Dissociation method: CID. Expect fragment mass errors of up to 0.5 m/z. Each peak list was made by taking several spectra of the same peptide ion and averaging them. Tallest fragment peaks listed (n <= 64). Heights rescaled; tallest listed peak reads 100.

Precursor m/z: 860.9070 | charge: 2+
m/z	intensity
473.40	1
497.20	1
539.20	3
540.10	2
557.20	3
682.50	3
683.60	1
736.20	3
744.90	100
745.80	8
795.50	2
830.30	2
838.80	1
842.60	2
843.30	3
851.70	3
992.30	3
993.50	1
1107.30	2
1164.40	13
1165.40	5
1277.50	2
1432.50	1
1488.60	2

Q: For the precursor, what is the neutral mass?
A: 1719.799 Da, from (m/z − 1.00728) × 2.

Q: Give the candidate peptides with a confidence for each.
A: MTPNIGDMC[Carbamidomethyl]EVALAAK
Posterior probability: 0.99

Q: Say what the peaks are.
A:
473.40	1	?
497.20	1	?
539.20	3	b5-H2O
540.10	2	?
557.20	3	b5
682.50	3	?
683.60	1	?
736.20	3	?
744.90	100	y14^2
745.80	8	?
795.50	2	?
830.30	2	?
838.80	1	?
842.60	2	?
843.30	3	?
851.70	3	precursor-H2O^2
992.30	3	?
993.50	1	?
1107.30	2	?
1164.40	13	y11
1165.40	5	y11 M+1
1277.50	2	y12
1432.50	1	b13
1488.60	2	?

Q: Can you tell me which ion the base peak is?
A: m/z 744.90 is y14^2: the last 14 residues (PNIGDMCEVALAAK), charge 2+.

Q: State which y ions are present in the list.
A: y11, y12 and y14.